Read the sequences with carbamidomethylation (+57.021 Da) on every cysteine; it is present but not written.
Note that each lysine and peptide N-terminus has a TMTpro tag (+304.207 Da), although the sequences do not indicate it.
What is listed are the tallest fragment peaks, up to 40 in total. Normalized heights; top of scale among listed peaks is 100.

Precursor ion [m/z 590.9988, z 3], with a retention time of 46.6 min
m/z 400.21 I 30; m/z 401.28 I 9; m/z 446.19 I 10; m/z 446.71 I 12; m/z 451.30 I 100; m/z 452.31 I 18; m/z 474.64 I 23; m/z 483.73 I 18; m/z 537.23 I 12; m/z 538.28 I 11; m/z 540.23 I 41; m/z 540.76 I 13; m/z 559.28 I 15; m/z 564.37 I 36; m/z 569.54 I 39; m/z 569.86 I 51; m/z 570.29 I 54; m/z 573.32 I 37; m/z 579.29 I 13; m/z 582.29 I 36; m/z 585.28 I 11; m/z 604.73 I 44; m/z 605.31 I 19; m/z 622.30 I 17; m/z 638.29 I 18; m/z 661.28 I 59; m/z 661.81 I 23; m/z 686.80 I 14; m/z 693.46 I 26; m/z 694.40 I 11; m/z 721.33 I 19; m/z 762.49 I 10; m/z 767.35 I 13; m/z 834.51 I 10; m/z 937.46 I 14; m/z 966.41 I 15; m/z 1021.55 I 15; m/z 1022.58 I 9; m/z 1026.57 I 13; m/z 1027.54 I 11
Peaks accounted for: y4 (400.21) | y4+i (401.28) | y5 (537.23) | precursor-18^3 (585.28) | b3 (622.30) | y6 (638.29) | b10^2 (686.80) | b4 (721.33) | y7 (767.35) | b5 (834.51) | y9 (937.46)
Potential peptides:
1. GM[Oxidation]IVIGLETHPAGR [0.99]
Theoretical neutral mass: 1769.9783 Da | Precursor error: -2.1 ppm | Matched intensity: 18% | Cleavages seen: 7 of 13 | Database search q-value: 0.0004 | Protein: 5-taurinomethyluridine-[tRNA] synthase subunit MTO1, mitochondrial (MTO1, Q9Y2Z2) | Precursor neutral mass: 1769.975 Da | Stretches of unproven order: G1-I3, G6-L7, P11-R14

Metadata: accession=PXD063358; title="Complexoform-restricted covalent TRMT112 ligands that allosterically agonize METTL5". Taxonomy: Homo sapiens. Sample conditions: strain: Ramos; material: cells; extract: streptavidin enrichment of probe-labelled proteins (protein-directed ABPP); method: TMT multiplex, MS3, Orbitrap; multiplexed conditions: DMSO or competitors FWG-1A, FWG-1B, FWG-2A, FWG-2B (50 µM, 3 h) followed by alkyne probes FWG-3A, FWG-3B, FWG-4A, FWG-4B (10 µM, 1 h); fraction: 07. Protease for the digest: trypsin. The experiment used CID for fragmentation. Fragment tolerance: 0.5 m/z.